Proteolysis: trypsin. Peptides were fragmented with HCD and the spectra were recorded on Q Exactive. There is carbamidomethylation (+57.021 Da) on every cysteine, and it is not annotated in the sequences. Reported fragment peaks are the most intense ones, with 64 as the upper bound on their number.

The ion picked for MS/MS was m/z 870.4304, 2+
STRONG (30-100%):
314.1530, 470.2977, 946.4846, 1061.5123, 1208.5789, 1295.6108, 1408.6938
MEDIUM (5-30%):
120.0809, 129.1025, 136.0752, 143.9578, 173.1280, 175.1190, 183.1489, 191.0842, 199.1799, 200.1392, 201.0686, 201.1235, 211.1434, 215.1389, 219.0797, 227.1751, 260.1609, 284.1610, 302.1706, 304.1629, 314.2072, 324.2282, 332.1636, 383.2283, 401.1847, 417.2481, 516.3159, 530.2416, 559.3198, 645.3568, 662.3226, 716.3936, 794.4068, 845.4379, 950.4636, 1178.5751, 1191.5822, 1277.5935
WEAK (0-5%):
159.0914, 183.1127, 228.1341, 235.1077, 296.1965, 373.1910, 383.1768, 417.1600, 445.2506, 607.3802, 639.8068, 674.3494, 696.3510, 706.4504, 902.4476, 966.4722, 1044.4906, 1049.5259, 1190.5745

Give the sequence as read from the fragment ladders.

For the precursor at m/z 870.4304 in charge state 2+, the neutral mass is 1738.846 Da.

y ions: C-terminus first, starting mass water plus a proton (19.018):
y1 175.1190: +156.1012 = R
y2 304.1629: +129.0439 = E
y3 417.2481: +113.0852 = L/I
y4 516.3159: +99.0678 = V
y5 645.3568: +129.0409 = E
y6 716.3936: +71.0368 = A
y7 845.4379: +129.0443 = E
y8 946.4846: +101.0467 = T
y9 1061.5123: +115.0277 = D
y10 1208.5789: +147.0666 = F
y11 1295.6108: +87.0319 = S
y12 1408.6938: +113.0830 = L/I
Remainder from the last y ion to MH+: 331.16 = a gap of unknown composition

Series: b; read from: N-terminus; start: a proton (1.007):
b2 219.0797: +218.0724 = a gap (could be A + M(+15.99), or M + S, in either order)
b3 332.1636: +113.0839 = L/I
b4 445.2506: +113.0870 = L/I

That gives (218.0724 Da)LLSFDTEAEVLER; these steps do not settle the rest. Leu and Ile weigh the same, so both are written L.

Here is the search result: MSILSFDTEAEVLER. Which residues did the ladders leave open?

218.0724 = MS (calculated 218.073)
Calculated mass 1738.845 Da; observed 1738.846 Da.

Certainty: 99%
Fragment annotation: 175.12 y1+, 304.16 y2+, 417.25 y3+, 516.32 y4+, 645.36 y5+, 716.39 y6+, 845.44 y7+, 946.48 y8+, 1061.51 y9+, 1208.58 y10+, 1295.61 y11+, 1408.69 y12+, 219.08 b2+, 332.16 b3+, 445.25 b4+, 1044.49 y9-NH3+, 1190.57 y10-H2O+, 1277.59 y11-H2O+, 201.07 b2-H2O+, 314.15 b3-H2O+, 191.08 a2+, 173.13 internal SI-CO, 183.11 internal SI-H2O, 199.18 internal IL-CO, 201.12 internal SI, 227.18 internal IL, 235.11 internal SF, 296.20 internal SIL-H2O, 314.21 internal SIL, 417.16 internal DTEA, 120.08 imm. F, 1191.58 y10-H2O+ M+1